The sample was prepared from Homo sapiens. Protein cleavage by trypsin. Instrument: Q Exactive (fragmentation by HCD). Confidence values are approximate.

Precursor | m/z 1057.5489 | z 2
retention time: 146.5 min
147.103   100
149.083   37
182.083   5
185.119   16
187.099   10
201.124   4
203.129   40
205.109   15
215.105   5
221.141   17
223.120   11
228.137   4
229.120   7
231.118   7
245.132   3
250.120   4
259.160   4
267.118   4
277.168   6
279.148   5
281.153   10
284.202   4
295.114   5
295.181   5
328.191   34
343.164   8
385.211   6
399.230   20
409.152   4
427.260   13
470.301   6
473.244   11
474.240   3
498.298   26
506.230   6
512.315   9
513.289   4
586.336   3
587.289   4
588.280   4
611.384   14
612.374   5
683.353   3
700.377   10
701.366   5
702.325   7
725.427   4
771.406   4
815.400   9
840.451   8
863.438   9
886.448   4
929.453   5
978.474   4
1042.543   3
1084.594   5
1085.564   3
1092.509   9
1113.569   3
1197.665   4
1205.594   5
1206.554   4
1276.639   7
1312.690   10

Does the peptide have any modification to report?
No.

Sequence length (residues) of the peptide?
It has 18 residues.

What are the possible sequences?
VDIVAINDPFIDLNYMVY
Match probability: 0.99

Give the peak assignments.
{"182.08": "y1", "215.11": "b2", "281.15": "y2", "284.20": "internal-IVA", "328.19": "b3", "343.16": "internal-IND", "399.23": "internal-DIVA", "427.26": "b4", "470.30": "a5", "473.24": "internal-DPFI", "498.30": "b5", "506.23": "internal-DLNY", "611.38": "b6", "700.38": "internal-PFIDLN", "725.43": "b7", "840.45": "b8", "1197.67": "b11", "1312.69": "b12"}

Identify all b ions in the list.
b2, b3, b4, b5, b6, b7, b8, b11 and b12.

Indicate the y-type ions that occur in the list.
y1 and y2.